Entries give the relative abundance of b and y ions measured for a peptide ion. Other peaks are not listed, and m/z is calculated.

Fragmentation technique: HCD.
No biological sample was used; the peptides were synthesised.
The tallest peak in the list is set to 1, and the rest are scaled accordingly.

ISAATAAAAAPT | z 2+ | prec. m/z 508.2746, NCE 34
120.066 0.05 y1
201.123 0.05 b2
217.118 1.00 y2
272.160 0.02 b3
288.155 0.05 y3
343.198 0.02 b4
444.245 0.01 b5
515.282 0.03 b6
586.320 0.05 b7
657.357 0.04 b8
728.394 0.02 b9

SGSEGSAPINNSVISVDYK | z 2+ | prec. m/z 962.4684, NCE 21
145.061 0.01 b2
147.113 0.05 y1
232.093 0.03 b3
310.176 0.19 y2
361.135 0.07 b4
418.157 0.06 b5
425.203 0.35 y3
505.189 0.09 b6
524.271 0.10 y4
576.226 0.57 b7
611.304 0.46 y5
626.333 0.01 y11++
673.279 0.02 b8
674.859 0.12 y12++
710.378 0.07 y13++
724.388 0.21 y6
753.894 0.01 y14++
782.404 0.06 y15++
786.363 0.10 b9
823.456 0.05 y7
846.926 0.06 y16++
890.442 0.05 y17++
900.406 0.04 b10
910.488 0.07 y8
918.952 0.01 y18++
1014.449 0.03 b11
1024.531 0.07 y9
1101.481 0.02 b12
1138.574 0.15 y10
1200.549 0.06 b13
1251.658 0.02 y11
1313.633 0.10 b14
1348.711 1.00 y12
1400.665 0.02 b15
1419.748 0.13 y13
1499.734 0.04 b16
1506.780 0.04 y14
1563.801 0.05 y15
1614.761 0.03 b17

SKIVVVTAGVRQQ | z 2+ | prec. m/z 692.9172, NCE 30
147.076 0.27 y1
216.134 0.55 b2
275.135 0.02 y2
329.218 0.44 b3
428.287 0.39 b4
431.236 0.11 y3
527.355 0.36 b5
530.305 0.06 y4
587.326 0.35 y5
626.424 0.18 b6
658.363 0.31 y6
727.471 0.06 b7
759.411 0.83 y7
798.508 0.07 b8
855.530 0.02 b9
858.479 1.00 y8
957.548 0.86 y9
1056.616 0.66 y10
1110.699 0.04 b11
1169.700 0.32 y11

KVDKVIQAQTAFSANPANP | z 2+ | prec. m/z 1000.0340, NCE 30
230.114 0.35 y2
301.151 0.10 y3
343.198 0.10 b3
398.203 1.00 y4
471.293 0.10 b4
512.246 0.16 y5
570.361 0.22 b5
683.445 0.33 b6
708.896 0.09 b13++
801.436 0.63 b15++
811.504 0.27 b7
849.962 0.16 b16++
882.541 0.27 b8
885.481 0.35 b17++
942.502 0.79 b18++
1010.599 0.20 b9
1111.647 0.12 b10
1182.684 0.24 b11
1329.753 0.38 b12
1416.785 0.13 b13
1487.822 0.16 b14
1601.865 0.67 b15

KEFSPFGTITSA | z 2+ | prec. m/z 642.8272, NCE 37
177.087 1.00 y2
258.145 0.10 b2
278.135 0.24 y3
397.198 0.05 b7++
405.213 0.14 b3
447.721 0.08 b8++
492.245 0.23 b4
554.787 0.03 b10++
589.298 0.12 b5
736.366 0.19 b6
793.388 0.31 b7
894.436 0.64 b8
1007.520 0.24 b9
1108.567 0.07 b10

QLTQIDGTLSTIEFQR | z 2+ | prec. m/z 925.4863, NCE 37
175.119 0.33 y1
242.150 0.39 b2
303.178 0.11 y2
343.198 0.33 b3
450.246 0.38 y3
471.256 0.06 b4
579.289 0.26 y4
584.340 0.01 b5
692.373 0.13 y5
793.420 0.20 y6
880.452 0.49 y7
993.536 0.32 y8
1094.584 0.13 y9
1151.605 1.00 y10
1266.632 0.92 y11
1379.717 0.39 y12
1507.775 0.11 y13
1608.823 0.20 y14

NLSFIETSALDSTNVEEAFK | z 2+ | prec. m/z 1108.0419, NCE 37
147.113 0.15 y1
228.134 1.00 b2
294.181 0.16 y2
315.166 0.35 b3
365.218 0.17 y3
462.235 0.09 b4
494.261 0.27 y4
575.319 0.03 b5
623.304 0.32 y5
722.372 0.14 y6
836.415 0.13 y7
937.463 0.06 y8
1024.495 0.15 y9
1139.521 0.13 y10
1252.606 0.09 y11
1323.643 0.06 y12
1410.675 0.07 y13
1640.765 0.06 y15

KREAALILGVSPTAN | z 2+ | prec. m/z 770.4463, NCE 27
133.061 0.11 y1
204.098 0.12 y2
305.146 0.06 y3
402.198 1.00 y4
476.801 0.04 b9++
485.283 0.04 b4
489.230 0.66 y5
526.335 0.11 b10++
556.320 0.05 b5
569.851 0.19 b11++
588.299 0.04 y6
618.377 0.09 b12++
645.320 0.13 y7
668.901 0.22 b13++
669.404 0.25 b6
704.420 0.47 b14++
758.404 0.21 y8
782.488 0.36 b7
871.488 0.05 y9
895.572 0.40 b8
952.594 0.09 b9
1051.662 0.70 b10
1138.694 0.58 b11

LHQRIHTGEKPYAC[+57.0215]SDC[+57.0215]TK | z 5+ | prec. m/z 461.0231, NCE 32
147.113 0.39 y1
248.160 0.39 y2
251.150 0.66 b2
385.644 0.05 y6++
393.230 0.28 b6++
408.191 1.00 y3
443.754 0.05 b7++
472.265 0.12 b8++
487.597 0.19 b12+++
511.276 0.47 b13+++
523.218 0.62 y4
535.310 0.08 b4
536.786 0.24 b9++
564.619 0.19 b14+++
600.833 0.15 b10++
610.250 0.62 y5
631.972 0.09 b16+++
730.891 0.07 b12++
766.410 0.08 b13++
770.281 0.17 y6
785.453 0.06 b6

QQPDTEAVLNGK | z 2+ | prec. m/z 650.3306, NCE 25
147.113 0.03 y1
204.134 0.03 y2
257.124 0.30 b2
318.177 0.10 y3
431.261 0.10 y4
522.272 0.77 y10++
530.330 0.06 y5
601.367 0.11 y6
730.409 0.08 y7
831.457 0.06 y8
946.484 0.05 y9
1043.537 1.00 y10

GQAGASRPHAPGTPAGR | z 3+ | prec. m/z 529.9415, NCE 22
186.087 0.31 b2
257.124 0.12 b3
328.180 0.22 y7++
363.698 0.02 y8++
385.183 0.02 b5
400.230 0.02 y4
431.718 0.06 b9++
467.236 0.35 b10++
480.754 0.02 y10++
558.299 0.01 y6
558.805 0.04 y11++
602.321 0.15 y12++
637.839 0.08 y13++
655.352 0.30 y7
666.350 0.51 y14++
701.869 1.00 y15++
862.428 0.02 b9
933.465 0.10 b10

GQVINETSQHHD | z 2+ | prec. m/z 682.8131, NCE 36
186.087 1.00 b2
271.104 0.20 y2
285.156 0.37 b3
408.163 0.22 y3
484.197 0.02 y8++
536.221 0.02 y4
623.253 0.10 y5
724.301 0.11 y6
853.344 0.11 y7
967.386 0.29 y8
1080.470 0.18 y9
1179.539 0.06 y10

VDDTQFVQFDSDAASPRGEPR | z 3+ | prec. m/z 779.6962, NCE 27
175.119 0.03 y1
215.103 0.11 b2
272.172 0.53 y2
330.130 0.14 b3
356.198 0.01 y6++
399.714 0.03 y7++
431.177 0.14 b4
435.233 0.02 y8++
458.236 0.03 y4
470.752 0.22 y9++
528.265 0.02 y10++
559.236 0.12 b5
571.781 0.25 y11++
629.295 0.21 y12++
702.829 0.47 y13++
706.304 0.14 b6
711.390 0.01 y6
766.858 1.00 y14++
798.422 0.01 y7
805.373 0.05 b7
816.392 0.87 y15++
889.926 0.85 y16++
933.431 0.01 b8
940.496 0.03 y9
953.956 0.21 y17++
1004.480 0.06 y18++
1061.993 0.09 y19++
1080.500 0.01 b9
1119.506 0.08 y20++
1142.555 0.01 y11

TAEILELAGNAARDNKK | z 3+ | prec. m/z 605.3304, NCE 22
147.113 0.02 y1
173.092 0.42 b2
275.208 0.01 y2
302.135 0.40 b3
330.693 0.01 y5++
366.212 0.01 y6++
389.251 0.02 y3
401.730 0.01 y7++
415.219 0.23 b4
458.752 0.02 y8++
487.262 0.19 y9++
504.278 0.01 y4
522.781 0.22 y10++
528.303 0.10 b5
579.323 0.26 y11++
643.844 0.59 y12++
657.345 0.04 b6
700.386 1.00 y13++
756.928 0.52 y14++
770.429 0.03 b7
821.450 0.95 y15++
834.439 0.01 b16++
841.467 0.02 b8
856.968 0.08 y16++